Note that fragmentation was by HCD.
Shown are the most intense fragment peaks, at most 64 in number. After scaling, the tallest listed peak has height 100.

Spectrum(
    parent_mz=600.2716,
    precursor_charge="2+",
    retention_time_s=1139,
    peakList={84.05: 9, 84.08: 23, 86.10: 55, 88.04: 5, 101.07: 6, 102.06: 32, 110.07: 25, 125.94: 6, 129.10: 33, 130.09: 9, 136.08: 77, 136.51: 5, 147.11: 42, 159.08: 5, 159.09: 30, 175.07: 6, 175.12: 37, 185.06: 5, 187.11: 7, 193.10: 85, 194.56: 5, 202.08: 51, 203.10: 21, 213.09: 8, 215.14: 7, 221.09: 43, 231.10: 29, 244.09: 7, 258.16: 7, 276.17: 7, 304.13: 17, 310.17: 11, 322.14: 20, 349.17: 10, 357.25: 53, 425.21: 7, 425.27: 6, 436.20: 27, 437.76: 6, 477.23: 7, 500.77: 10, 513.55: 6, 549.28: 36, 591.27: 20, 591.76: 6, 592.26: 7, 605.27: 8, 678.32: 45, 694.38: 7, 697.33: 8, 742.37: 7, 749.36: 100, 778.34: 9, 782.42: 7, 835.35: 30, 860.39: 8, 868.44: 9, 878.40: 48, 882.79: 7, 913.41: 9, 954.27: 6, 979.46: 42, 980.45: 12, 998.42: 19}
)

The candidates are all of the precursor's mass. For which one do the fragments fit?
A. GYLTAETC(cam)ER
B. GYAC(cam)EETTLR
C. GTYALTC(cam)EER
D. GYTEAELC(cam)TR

D

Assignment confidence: 99%
Assigned peaks: immonium E-H2O at 84.05 | immonium L/I at 86.10 | immonium E at 102.06 | immonium Y at 136.08 | y1 at 175.12 | a2 at 193.10 | int(TE-CO) at 203.10 | int(TE-H2O) at 213.09 | b2 at 221.09 | int(TE) at 231.10 | y2 at 276.17 | b3-H2O at 304.13 | b3 at 322.14 | y3 at 436.20 | y4 at 549.28 | prec-H2O^2 at 591.27 | prec-NH3^2 at 591.76 | y5 at 678.32 | y6 at 749.36 | y7-H2O at 860.39 | y7 at 878.40 | y8 at 979.46
Probably co-isolated: SNYGWDQSDK, 2+, precursor 600.25. Ions: y1 at 147.11 | b2 at 202.08 | y3 at 349.17 | y5 at 592.26 | y6 at 778.34 | y7 at 835.35 | y8 at 998.42